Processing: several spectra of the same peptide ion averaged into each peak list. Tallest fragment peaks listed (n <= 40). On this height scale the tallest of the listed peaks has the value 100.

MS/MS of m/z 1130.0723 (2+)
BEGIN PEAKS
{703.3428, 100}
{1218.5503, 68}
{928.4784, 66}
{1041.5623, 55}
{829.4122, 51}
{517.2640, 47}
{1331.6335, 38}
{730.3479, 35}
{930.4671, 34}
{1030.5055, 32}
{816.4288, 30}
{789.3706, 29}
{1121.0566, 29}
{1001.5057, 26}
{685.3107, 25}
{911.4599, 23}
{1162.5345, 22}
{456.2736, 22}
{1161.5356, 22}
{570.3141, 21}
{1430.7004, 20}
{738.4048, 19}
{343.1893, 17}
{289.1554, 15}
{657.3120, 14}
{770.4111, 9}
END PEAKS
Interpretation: SLAALNC(+57.02)VVLGC(+57.02)ANIWDINR
Probability correct: 0.99
Other contenders: none close
PTMs: carbamidomethylation on C7 and carbamidomethylation on C12
Molecular formula: C97H159N29O29S2
Calculated mass: 2258.1300 Da
Bonds covered: 14 of 19
Residues whose order the peaks leave open: S1-A4, D17-I18, N19-R20
Peaks accounted for: 289.1554 [y2], 343.1893 [b4], 456.2736 [b5], 517.2640 [y4], 570.3141 [b6], 657.3120 [y11-H2O 2+], 703.3428 [y5], 730.3479 [b7], 816.4288 [y6], 829.4122 [b8], 911.4599 [b9-NH3], 928.4784 [b9], 930.4671 [y7], 1001.5057 [y8], 1041.5623 [b10], 1121.0566 [precursor-H2O 2+], 1161.5356 [y9], 1162.5345 [y9 iso1], 1218.5503 [y10], 1331.6335 [y11], 1430.7004 [y12]

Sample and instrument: Taxon: Zea mays. Fragmentation by CID.